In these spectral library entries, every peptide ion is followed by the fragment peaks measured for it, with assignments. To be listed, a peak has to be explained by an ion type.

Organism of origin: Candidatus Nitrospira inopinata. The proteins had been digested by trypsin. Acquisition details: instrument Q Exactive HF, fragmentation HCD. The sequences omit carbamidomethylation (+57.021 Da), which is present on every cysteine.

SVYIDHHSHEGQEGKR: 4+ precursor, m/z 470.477
136.076 = 551 = imm Y; 159.113 = 999 = a(2); 175.119 = 267 = y(1); 187.108 = 132 = b(2); 225.099 = 103 = internal-HS
249.160 = 312 = internal-YI-CO; 253.094 = 112 = internal-DH; 275.125 = 47 = internal-HH; 277.155 = 38 = internal-YI; 360.236 = 98 = y(3)
390.152 = 53 = internal-DHH; 434.542 = 102 = y(11)^3; 472.885 = 79 = y(12)^3; 489.278 = 66 = y(4); 499.220 = 46 = internal-HHSH
510.580 = 97 = y(13)^3; 514.250 = 84 = y(9)^2; 564.933 = 206 = y(14)^3; 573.774 = 75 = y(10)-H2O^2; 582.780 = 187 = y(10)^2
617.339 = 50 = y(5); 651.310 = 147 = y(11)^2; 674.360 = 254 = y(6); 699.817 = 54 = y(12)-H2O^2; 708.823 = 275 = y(12)^2
765.367 = 59 = y(13)^2; 803.400 = 153 = y(7); 940.457 = 52 = y(8); 1027.488 = 134 = y(9); 1164.550 = 41 = y(10)
How sure: very high